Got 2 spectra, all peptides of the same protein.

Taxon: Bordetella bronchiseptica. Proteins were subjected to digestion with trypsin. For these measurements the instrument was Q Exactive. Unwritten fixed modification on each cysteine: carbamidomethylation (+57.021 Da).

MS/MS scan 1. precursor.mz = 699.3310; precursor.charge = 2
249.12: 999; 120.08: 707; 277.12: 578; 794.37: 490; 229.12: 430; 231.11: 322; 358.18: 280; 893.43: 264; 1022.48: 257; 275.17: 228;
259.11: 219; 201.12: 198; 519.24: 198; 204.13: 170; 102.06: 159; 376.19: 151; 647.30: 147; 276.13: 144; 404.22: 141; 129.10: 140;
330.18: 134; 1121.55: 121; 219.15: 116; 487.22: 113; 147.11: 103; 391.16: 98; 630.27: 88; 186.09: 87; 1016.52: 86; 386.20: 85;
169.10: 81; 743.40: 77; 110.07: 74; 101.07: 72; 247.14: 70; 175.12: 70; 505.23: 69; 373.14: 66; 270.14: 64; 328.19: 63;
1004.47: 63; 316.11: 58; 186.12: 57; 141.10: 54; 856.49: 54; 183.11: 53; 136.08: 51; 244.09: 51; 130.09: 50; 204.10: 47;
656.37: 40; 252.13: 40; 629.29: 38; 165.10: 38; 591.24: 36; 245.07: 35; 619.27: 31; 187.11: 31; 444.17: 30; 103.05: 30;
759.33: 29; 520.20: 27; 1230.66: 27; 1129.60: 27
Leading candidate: EFVEVFQDEAGK 0.99
Peak labels: 147.11 [y1], 204.13 [y2], 275.17 [y3], 404.22 [y4], 519.24 [y5], 647.30 [y6], 794.37 [y7], 893.43 [y8], 1022.48 [y9], 1121.55 [y10], 277.12 [b2], 376.19 [b3], 505.23 [b4], 129.10 [y1-H2O], 130.09 [y1-NH3], 186.12 [y2-H2O], 187.11 [y2-NH3], 386.20 [y4-H2O], 629.29 [y6-H2O], 630.27 [y6-NH3], 1004.47 [y9-H2O], 259.11 [b2-H2O], 358.18 [b3-H2O], 487.22 [b4-H2O], 102.06 [a1], 249.12 [a2], 201.12 [int VE-CO], 219.15 [int FV-CO], 229.12 [int VE], 244.09 [int QD], 245.07 [int DE], 247.14 [int FV], 276.13 [int FQ], 316.11 [int DEA], 328.19 [int VEV], 373.14 [int QDE], 391.16 [int FQD], 444.17 [int QDEA], 520.20 [int FQDE], 101.07 [immonium Q], 120.08 [immonium F]

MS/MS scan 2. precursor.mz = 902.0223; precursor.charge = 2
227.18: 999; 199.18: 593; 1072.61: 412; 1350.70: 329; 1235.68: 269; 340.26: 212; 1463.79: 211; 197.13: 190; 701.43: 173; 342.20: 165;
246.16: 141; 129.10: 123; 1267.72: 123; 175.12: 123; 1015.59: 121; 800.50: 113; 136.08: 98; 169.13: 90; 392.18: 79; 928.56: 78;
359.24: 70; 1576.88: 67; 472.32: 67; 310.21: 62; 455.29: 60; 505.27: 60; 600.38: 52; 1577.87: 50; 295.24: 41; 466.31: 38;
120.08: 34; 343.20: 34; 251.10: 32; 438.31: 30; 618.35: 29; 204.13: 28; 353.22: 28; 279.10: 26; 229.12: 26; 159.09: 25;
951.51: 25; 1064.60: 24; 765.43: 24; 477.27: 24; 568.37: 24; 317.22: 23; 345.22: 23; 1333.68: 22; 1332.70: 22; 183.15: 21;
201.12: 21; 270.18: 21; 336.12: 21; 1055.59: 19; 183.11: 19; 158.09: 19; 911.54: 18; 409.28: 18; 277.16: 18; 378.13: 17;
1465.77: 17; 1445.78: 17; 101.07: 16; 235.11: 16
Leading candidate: ILILDYGSQVTQLIAR 0.99
Peak labels: 175.12 [y1], 246.16 [y2], 359.24 [y3], 472.32 [y4], 600.38 [y5], 701.43 [y6], 800.50 [y7], 928.56 [y8], 1015.59 [y9], 1072.61 [y10], 1235.68 [y11], 1350.70 [y12], 1463.79 [y13], 1576.88 [y14], 227.18 [b2], 340.26 [b3], 568.37 [b5], 158.09 [y1-NH3], 911.54 [y8-NH3], 1055.59 [y10-NH3], 1332.70 [y12-H2O], 1333.68 [y12-NH3], 1445.78 [y13-H2O], 199.18 [a2], 183.11 [int VT-H2O], 201.12 [int VT], 251.10 [int DY-CO], 279.10 [int DY], 336.12 [int DYG], 342.20 [int ILD], 392.18 [int LDY], 455.29 [int LILD], 505.27 [int ILDY], 101.07 [immonium Q], 136.08 [immonium Y]

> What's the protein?
GMP synthase [glutamine-hydrolyzing] (guaA, Q7WK13).

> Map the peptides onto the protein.
ILILDYGSQVTQLIAR (5-20), EFVEVFQDEAGK (312-323).

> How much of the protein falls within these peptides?
Coverage = 28/530 residues = 5%.